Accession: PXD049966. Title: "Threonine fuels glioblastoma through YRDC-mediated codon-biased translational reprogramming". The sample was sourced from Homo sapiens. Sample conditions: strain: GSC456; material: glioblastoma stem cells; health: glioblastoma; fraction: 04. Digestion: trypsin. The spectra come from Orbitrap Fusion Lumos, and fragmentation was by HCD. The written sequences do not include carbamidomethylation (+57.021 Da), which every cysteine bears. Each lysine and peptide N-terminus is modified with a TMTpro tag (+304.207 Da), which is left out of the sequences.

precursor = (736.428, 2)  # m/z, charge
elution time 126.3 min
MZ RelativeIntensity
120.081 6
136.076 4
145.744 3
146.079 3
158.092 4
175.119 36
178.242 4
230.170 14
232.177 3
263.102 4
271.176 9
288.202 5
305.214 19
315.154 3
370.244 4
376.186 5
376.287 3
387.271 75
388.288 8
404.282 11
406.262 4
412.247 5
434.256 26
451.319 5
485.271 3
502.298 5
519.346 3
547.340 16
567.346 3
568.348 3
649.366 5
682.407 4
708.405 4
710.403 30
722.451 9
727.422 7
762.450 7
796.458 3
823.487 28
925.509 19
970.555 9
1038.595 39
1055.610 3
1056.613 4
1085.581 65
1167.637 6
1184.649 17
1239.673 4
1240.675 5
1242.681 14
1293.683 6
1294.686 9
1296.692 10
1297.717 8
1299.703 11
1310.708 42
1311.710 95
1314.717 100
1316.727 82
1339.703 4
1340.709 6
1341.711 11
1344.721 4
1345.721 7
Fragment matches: y1 at 175.12, y2 at 288.20, y3 at 387.27, y4 at 502.30, y5 at 649.37, y6 at 762.45, y7 at 925.51, y8 at 1038.60, b1 at 434.26, b2 at 547.34, b3 at 710.40, b4 at 823.49, b5 at 970.56, b6 at 1085.58, b7 at 1184.65, y1-NH3 at 158.09, y2-NH3 at 271.18, y3-NH3 at 370.24, y4-NH3 at 485.27, a1 at 406.26, a2 at 519.35, a3 at 682.41, precursor-H2O^2 at 727.42, int(FD) at 263.10, int(LFD) at 376.19, imm F at 120.08, imm Y at 136.08, cleaved tag at 305.21
Matches: {"ELYLFDVLR": "99%"}
Molecular formula: C64[13C]7H111N13[15N]2O18; Intensity explained: 47%; Bonds covered: 8 of 8; Protein's organism: Homo sapiens; Observed mass: 1470.841 Da